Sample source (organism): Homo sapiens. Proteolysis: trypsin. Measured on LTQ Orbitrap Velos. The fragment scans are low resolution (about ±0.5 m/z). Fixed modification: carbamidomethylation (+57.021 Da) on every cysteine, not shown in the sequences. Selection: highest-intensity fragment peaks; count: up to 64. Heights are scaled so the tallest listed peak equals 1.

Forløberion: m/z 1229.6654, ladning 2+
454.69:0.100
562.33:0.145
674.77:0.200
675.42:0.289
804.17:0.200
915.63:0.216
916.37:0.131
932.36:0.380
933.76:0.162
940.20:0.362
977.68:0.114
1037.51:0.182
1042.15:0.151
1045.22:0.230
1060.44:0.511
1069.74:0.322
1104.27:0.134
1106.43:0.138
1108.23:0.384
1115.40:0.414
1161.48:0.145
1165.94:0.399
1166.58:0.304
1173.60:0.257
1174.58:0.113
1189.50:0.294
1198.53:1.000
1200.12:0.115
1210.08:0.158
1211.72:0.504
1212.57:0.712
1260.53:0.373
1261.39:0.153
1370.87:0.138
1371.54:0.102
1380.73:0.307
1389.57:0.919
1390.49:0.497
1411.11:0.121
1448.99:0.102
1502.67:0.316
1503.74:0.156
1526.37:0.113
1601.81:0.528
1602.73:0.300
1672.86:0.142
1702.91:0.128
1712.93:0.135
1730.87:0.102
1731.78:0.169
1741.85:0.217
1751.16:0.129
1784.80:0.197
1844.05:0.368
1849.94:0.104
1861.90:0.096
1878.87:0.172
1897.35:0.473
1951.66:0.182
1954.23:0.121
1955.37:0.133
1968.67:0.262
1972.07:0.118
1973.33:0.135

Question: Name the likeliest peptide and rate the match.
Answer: KTQEQLEVLESLKQELATSQR - 0.99

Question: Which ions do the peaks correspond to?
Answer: 562.33 y5, 675.42 y6, 804.17 y7, 932.36 y8, 977.68 y17-H2O^2, 1042.15 y18-H2O^2, 1060.44 y9, 1115.40 y19^2, 1165.94 y20^2, 1173.60 y10, 1174.58 y10 M+1, 1198.53 b10, 1260.53 y11, 1261.39 y11 M+1, 1380.73 b12-H2O, 1389.57 y12, 1390.49 y12 M+1, 1502.67 y13, 1503.74 y13 M+1, 1601.81 y14, 1602.73 y14 M+1, 1712.93 y15-H2O, 1730.87 y15, 1844.05 y16, 1878.87 b16-H2O, 1972.07 y17

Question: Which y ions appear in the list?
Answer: y5, y6, y7, y8, y9, y10, y11, y12, y13, y14, y15, y16, y17, y19 and y20.

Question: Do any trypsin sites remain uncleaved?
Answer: 2 (after K1 and K13).

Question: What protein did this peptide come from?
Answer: Huntingtin-interacting protein 1 (HIP1, O00291), residues 527 to 547.